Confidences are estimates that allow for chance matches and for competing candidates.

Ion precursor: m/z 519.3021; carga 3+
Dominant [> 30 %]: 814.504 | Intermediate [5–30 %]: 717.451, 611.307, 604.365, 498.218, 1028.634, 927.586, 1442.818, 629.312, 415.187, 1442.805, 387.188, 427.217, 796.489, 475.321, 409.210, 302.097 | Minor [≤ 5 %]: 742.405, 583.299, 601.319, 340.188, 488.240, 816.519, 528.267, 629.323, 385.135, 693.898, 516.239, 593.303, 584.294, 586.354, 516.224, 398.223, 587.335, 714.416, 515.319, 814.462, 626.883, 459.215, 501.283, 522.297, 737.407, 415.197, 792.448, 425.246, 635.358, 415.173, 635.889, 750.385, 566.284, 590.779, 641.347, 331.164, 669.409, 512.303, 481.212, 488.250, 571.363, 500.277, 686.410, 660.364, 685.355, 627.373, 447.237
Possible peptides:
1) IGDEITLPLESIKK, confident
PTMs: none
Molecular formula: C70H122N16O23
Bonds covered: 9 of 13
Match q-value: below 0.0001
Order taken from the database: G2-D3, S11-K14
Fragment ions: y4 = 475.321, y5 = 604.365, y6 = 717.451, y7 = 814.504, y8 = 927.586, y9 = 1028.634, y10++ = 571.363, y11++ = 635.889, y13 = 1442.805, b4 = 415.187, b5 = 528.267, b6 = 629.312, b7 = 742.405, y5-H2O = 586.354, y5-NH3 = 587.335, y7-H2O = 796.489, y11-H2O++ = 626.883, y11-NH3++ = 627.373, b6-H2O = 611.307, a4 = 387.188, a6 = 601.319, GDE internal = 302.097, PLE internal = 340.188, PLES internal = 427.217

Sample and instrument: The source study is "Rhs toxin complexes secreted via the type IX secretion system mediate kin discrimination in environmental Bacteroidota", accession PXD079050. Organism of origin: Chryseobacterium nematophagum. Recorded for this sample: material: culture supernatant (secreted proteins); genotype: wild type; time: overnight culture; extract: TCA precipitation. Cleaved with trypsin. The peptides were measured on timsTOF HT.